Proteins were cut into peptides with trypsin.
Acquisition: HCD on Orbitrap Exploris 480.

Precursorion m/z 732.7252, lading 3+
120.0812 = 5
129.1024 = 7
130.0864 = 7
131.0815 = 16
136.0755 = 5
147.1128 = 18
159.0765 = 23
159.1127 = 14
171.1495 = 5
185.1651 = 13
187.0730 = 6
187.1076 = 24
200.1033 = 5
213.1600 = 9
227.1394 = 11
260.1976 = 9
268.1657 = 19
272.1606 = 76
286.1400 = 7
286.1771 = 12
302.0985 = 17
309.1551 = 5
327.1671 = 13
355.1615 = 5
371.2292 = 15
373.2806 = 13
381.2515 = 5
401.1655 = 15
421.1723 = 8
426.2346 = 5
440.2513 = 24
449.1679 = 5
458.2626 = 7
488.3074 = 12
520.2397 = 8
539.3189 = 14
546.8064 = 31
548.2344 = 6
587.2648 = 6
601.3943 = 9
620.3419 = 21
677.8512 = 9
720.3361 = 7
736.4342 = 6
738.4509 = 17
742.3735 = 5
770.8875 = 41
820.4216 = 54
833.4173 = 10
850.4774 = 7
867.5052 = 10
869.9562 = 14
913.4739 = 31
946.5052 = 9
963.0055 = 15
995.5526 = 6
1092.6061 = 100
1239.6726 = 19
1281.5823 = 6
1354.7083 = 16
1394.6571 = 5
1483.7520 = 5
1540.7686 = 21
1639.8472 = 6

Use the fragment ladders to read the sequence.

The precursor sits at m/z 732.7252 with charge 3+, so the neutral mass is 2195.154 Da.

y ladder, starting at 19.018 for water plus a proton, read from the C-terminus:
y1 147.1128: +128.0950 = K
y2 260.1976: +113.0848 = L/I
y3 373.2806: +113.0830 = L/I
y4 488.3074: +115.0268 = D
y5 601.3943: +113.0869 = L/I
y6 738.4509: +137.0566 = H
y8 995.5526: +257.1017 = a gap that may be A + W, or E + Q (this step gives no order)
y9 1092.6061: +97.0535 = P
y10 1239.6726: +147.0665 = F
y11 1354.7083: +115.0357 = D
y12 1483.7520: +129.0437 = E
y13 1540.7686: +57.0166 = G
y14 1639.8472: +99.0786 = V
What is left from the last y ion to MH+: 556.31 = a gap, left open

Here is the b series, read from the N-terminus and starting from a proton (1.007):
b2 159.0765: +158.0692 = a gap that may be A + S, or G + T (this step gives no order)
b3 272.1606: +113.0841 = L/I
b4 371.2292: +99.0686 = V
b5 458.2626: +87.0334 = S

Joining the ladders at b 458.2626 and y 1639.8472: 99.06 = V

Together the steps give {158.0692}LVSVVGEDFP{257.1017}HLDLLK, with each open stretch written as its mass. L is written for L/I.

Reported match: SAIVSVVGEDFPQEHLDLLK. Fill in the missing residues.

- SA: calculated 158.069, observed 158.0692
- QE: calculated 257.101, observed 257.1017
The peptide's calculated mass is 2195.147 Da.

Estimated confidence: 99%
Fragment assignments:
147.1128: y1 +K
260.1976: y2 +L
373.2806: y3 +L
488.3074: y4 +D
601.3943: y5 +L
738.4509: y6 +H
995.5526: y8 +QE
1092.6061: y9 +P
546.8064: y9++
1239.6726: y10 +F
620.3419: y10++
1354.7083: y11 +D
677.8512: y11++
1483.7520: y12 +E
742.3735: y12++
1540.7686: y13 +G
770.8875: y13++
1639.8472: y14 +V
820.4216: y14++
869.9562: y15++ +V
913.4739: y16++ +S
963.0055: y17++ +V
159.0765: b2 +SA
272.1606: b3 +I
371.2292: b4 +V
458.2626: b5 +S
129.1024: y1-H2O
130.0864: y1-NH3
440.2513: b5-H2O
539.3189: b6-H2O
131.0815: a2
159.1127: int. VS-CO
185.1651: int. IV-CO
187.0730: int. GE
187.1076: int. VS
213.1600: int. IV
268.1657: int. VSV-H2O
286.1400: int. VGE
286.1771: int. VSV
302.0985: int. GED
355.1615: int. PQE
401.1655: int. VGED
449.1679: int. GEDF
720.3361: int. PQEHLD
120.0812: immonium F